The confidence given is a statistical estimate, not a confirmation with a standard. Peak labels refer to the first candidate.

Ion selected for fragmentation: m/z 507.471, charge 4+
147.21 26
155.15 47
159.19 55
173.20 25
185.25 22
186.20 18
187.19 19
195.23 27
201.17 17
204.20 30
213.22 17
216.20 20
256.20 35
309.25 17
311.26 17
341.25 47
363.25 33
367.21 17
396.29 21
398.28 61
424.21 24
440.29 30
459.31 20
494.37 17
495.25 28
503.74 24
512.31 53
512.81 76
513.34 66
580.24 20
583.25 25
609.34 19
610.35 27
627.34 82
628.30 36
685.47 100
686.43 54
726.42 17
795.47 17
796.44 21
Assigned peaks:
147.21 y1
155.15 b2
159.19 imm W
187.19 y2-NH3
204.20 y2
256.20 b3
341.25 y3
398.28 y4
424.21 b4-H2O
495.25 y5-NH3
512.31 y5
512.81 b9(2+)
609.34 y6-H2O
610.35 y6-NH3
627.34 y6
628.30 y6 iso1
685.47 y12(2+)
726.42 y7
795.47 b7
Candidate peptides:
* PGTWSEHNDYNVDNGHGK (near certain, 99%)
Mods: none | Formula: C86H119N27O31 | Theoretical neutral mass: 2025.8565 Da | Bond coverage: 12 of 17 | Measured neutral mass: 2025.855 Da | Stretches of unproven order: P1-G2, W4-E6, N8-D9, Y10-N11

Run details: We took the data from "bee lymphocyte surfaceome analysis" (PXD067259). Derived from Apis mellifera. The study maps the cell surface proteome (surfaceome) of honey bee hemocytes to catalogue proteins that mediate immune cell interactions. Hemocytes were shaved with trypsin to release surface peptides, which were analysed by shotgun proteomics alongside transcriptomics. Experimental condition: material: hemocytes; extract: cell-surface tryptic shaving peptides. Protease used: trypsin. Acquisition: HCD on Orbitrap Exploris 240. Fragment tolerance: 0.5 m/z.